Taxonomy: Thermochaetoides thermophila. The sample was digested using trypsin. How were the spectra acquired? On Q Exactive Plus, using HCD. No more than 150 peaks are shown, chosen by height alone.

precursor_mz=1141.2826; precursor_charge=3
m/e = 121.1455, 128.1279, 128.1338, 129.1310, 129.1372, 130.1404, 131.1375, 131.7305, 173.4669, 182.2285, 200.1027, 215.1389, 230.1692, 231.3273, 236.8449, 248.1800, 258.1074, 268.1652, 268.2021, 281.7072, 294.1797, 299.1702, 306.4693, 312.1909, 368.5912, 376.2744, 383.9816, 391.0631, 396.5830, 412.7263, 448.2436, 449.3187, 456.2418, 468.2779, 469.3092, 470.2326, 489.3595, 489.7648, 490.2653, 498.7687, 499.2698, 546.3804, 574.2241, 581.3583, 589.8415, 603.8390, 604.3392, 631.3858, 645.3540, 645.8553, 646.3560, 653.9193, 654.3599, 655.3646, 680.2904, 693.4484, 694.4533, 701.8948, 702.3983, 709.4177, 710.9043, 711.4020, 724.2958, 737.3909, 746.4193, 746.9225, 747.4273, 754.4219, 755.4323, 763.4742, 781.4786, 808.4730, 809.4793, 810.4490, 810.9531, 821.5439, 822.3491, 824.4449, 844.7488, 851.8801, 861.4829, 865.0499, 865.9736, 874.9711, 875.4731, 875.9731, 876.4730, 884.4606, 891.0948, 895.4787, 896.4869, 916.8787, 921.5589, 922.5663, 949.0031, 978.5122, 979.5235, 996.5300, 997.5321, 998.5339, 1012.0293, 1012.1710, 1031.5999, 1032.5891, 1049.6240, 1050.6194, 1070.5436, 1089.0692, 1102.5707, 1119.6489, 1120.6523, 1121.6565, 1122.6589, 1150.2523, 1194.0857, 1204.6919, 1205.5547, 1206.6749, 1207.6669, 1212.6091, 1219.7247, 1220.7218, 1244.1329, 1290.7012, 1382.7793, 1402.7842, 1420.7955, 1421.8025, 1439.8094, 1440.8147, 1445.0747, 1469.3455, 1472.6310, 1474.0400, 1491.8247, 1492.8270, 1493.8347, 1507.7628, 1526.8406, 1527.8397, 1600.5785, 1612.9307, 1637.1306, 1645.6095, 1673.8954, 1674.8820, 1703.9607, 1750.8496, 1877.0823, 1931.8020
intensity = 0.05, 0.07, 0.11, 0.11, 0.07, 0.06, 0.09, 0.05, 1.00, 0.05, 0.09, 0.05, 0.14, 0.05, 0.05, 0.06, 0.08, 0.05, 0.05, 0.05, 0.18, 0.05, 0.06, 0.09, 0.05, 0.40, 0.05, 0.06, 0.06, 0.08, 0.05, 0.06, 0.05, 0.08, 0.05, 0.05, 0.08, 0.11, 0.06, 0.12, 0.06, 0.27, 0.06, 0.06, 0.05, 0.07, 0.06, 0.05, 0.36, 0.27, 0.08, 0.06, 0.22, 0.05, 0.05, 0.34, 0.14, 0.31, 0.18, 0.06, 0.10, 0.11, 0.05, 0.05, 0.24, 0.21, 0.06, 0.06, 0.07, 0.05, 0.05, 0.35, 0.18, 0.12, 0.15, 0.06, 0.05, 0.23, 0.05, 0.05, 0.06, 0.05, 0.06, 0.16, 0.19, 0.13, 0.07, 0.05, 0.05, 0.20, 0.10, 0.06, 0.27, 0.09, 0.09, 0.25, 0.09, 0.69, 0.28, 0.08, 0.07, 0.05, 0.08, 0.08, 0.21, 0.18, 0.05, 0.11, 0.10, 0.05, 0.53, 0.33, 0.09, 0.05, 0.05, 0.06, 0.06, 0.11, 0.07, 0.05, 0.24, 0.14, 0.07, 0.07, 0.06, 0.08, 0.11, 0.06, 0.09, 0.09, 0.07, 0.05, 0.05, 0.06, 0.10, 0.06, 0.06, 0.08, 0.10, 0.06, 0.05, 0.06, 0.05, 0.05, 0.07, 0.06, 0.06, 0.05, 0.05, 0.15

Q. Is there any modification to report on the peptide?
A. Reportable modification: yes; a TMT 6/10/11-plex tag on the N-terminus and a TMT 6/10/11-plex tag on K27.

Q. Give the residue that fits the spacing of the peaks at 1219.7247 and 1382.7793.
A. The interval measures 163.0546 and matches tyrosine (Y), residue mass 163.0633.

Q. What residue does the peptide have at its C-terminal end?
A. That is lysine (K).

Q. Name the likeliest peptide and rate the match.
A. [TMT6plex]-THLQDATPLTLAQEFSGYVAQLDFGIK[TMT6plex]
Confidence: 0.99

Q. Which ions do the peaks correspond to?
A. 128.1279 [reporter ion], 128.1338 [reporter ion], 129.1310 [reporter ion], 129.1372 [reporter ion], 130.1404 [reporter ion], 131.1375 [reporter ion], 200.1027 [AQ internal], 215.1389 [LT internal], 230.1692 [whole tag], 258.1074 [QE internal], 294.1797 [TPL-H2O internal], 299.1702 [VAQ internal], 312.1909 [TPL internal], 376.2744 [y1], 412.7263 [b5++], 448.2436 [b6++], 468.2779 [b2], 489.3595 [y2], 489.7648 [b7-H2O++], 490.2653 [b7-H2O++ isotope], 498.7687 [b7++], 499.2698 [b7++ isotope], 546.3804 [y3], 581.3583 [b3], 603.8390 [b9++], 604.3392 [b9++ isotope], 645.3540 [b10-H2O++], 645.8553 [b10-H2O++ isotope], 646.3560 [b10-H2O++ 2nd isotope], 654.3599 [b10++], 693.4484 [y4], 694.4533 [y4 isotope], 701.8948 [b11-H2O++], 702.3983 [b11-H2O++ isotope], 709.4177 [b4], 710.9043 [b11++], 711.4020 [y11-H2O++], 746.4193 [b12++], 746.9225 [b12++ isotope], 747.4273 [b12++ 2nd isotope], 808.4730 [y5], 809.4793 [y5 isotope], 810.4490 [b13++], 810.9531 [b13++ isotope], 824.4449 [b5], 865.9736 [b14-H2O++], 874.9711 [b14++], 875.4731 [b14++ isotope], 875.9731 [b14++ 2nd isotope], 876.4730 [b14++ 3rd isotope], 895.4787 [b6], 896.4869 [b6 isotope], 921.5589 [y6], 922.5663 [y6 isotope], 978.5122 [b7-H2O], 979.5235 [b7-H2O isotope], 996.5300 [b7], 997.5321 [b7 isotope], 998.5339 [b7 2nd isotope], 1012.0293 [b17-NH3++], 1031.5999 [y7-H2O], 1032.5891 [y7-NH3], 1049.6240 [y7], 1050.6194 [y7 isotope], 1120.6523 [y8], 1121.6565 [y8 isotope], 1122.6589 [y8 2nd isotope], 1206.6749 [b9], 1219.7247 [y9], 1220.7218 [y9 isotope], 1290.7012 [b10-NH3], 1382.7793 [y10], 1402.7842 [b11-H2O], 1420.7955 [b11], 1421.8025 [b11 isotope], 1439.8094 [y11], 1440.8147 [y11 isotope], 1491.8247 [b12], 1492.8270 [b12 isotope], 1493.8347 [b12 2nd isotope], 1526.8406 [y12], 1527.8397 [y12 isotope], 1673.8954 [y13]

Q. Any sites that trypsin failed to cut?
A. Missed cleavages: none.

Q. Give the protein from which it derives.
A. fumarate hydratase (CTHT_0012530, G0S168, Chaetomium thermophilum), residues 264 to 290.